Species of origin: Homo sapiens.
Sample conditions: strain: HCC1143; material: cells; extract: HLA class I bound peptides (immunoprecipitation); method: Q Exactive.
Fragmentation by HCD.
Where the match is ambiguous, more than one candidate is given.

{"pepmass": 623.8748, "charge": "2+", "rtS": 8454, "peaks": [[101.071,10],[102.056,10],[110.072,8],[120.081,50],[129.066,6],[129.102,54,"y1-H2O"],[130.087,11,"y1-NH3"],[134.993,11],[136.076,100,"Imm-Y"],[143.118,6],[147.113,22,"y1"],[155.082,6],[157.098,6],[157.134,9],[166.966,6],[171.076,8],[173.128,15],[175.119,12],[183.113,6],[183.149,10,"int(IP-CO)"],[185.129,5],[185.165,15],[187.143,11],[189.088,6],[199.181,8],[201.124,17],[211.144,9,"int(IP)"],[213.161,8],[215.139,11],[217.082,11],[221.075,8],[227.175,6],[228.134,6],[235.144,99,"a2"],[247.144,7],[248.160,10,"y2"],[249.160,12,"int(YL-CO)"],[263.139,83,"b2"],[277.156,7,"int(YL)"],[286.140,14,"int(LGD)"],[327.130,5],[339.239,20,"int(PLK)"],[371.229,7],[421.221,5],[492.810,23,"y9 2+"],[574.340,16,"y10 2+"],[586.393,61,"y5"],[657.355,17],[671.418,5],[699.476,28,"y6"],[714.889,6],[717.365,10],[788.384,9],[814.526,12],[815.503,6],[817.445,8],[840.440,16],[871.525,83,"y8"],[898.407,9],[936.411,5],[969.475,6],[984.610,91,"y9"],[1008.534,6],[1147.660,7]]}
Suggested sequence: VYLGDIPLKTK
P(correct): 0.99
Chemical formula: C59H99N13O16 | Calculated mass: 1245.7333 Da | Precursor error: +1.4 ppm | Matched intensity: 64% | Bond coverage: 7 of 10 | Organism: Homo sapiens | Observed mass: 1245.735 Da